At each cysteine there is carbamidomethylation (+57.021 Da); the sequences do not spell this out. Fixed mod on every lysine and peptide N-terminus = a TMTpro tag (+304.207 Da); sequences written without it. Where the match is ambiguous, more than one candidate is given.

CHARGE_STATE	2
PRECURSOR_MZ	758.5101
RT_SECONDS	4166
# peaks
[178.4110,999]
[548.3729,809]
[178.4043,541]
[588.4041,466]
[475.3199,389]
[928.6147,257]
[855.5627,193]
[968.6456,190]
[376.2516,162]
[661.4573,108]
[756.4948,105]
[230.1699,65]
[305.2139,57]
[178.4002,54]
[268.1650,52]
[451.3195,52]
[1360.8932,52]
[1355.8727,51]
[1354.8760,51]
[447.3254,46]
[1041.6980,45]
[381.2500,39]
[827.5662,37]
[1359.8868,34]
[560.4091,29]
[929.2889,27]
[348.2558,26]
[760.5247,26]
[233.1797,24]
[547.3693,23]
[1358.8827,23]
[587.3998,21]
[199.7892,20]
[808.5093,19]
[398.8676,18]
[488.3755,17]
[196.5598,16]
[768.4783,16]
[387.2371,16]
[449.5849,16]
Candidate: AVLPAVIPK [0.99]
Formula: C60[13C]14H128N12[15N]4O16; Calculated mass: 1515.0045 Da; Error: +0.7 ppm; Explained intensity: 59%; Bonds covered: 7 of 8; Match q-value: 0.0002; Taxon: Homo sapiens; Precursor neutral mass: 1515.006 Da; Residues whose order the peaks leave open: P4-A5
Identified fragments: 451.3195 y1 +K | 548.3729 y2 +P | 661.4573 y3 +I | 760.5247 y4 +V | 928.6147 y6 +PA | 1041.6980 y7 +L | 376.2516 b1 +A | 475.3199 b2 +V | 588.4041 b3 +L | 756.4948 b5 +PA | 855.5627 b6 +V | 968.6456 b7 +I | 348.2558 a1 | 447.3254 a2 | 560.4091 a3 | 827.5662 a6 | 268.1650 internal PAV | 381.2500 internal VLPA | 305.2139 tag ion

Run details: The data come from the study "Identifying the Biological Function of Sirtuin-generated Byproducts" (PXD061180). Species of origin: Homo sapiens. Sample conditions: strain: HCT116; material: cell lysate; extract: soluble fraction after 48-58 °C heat gradient; multiplexed treatments: water control, O-acetyl-ADP-ribose, ADP-ribose, nicotinamide, NAD, AMP (1 mM each). The peptides result from digestion with trypsin. Precursors were fragmented using HCD; instrument: Orbitrap Fusion Lumos.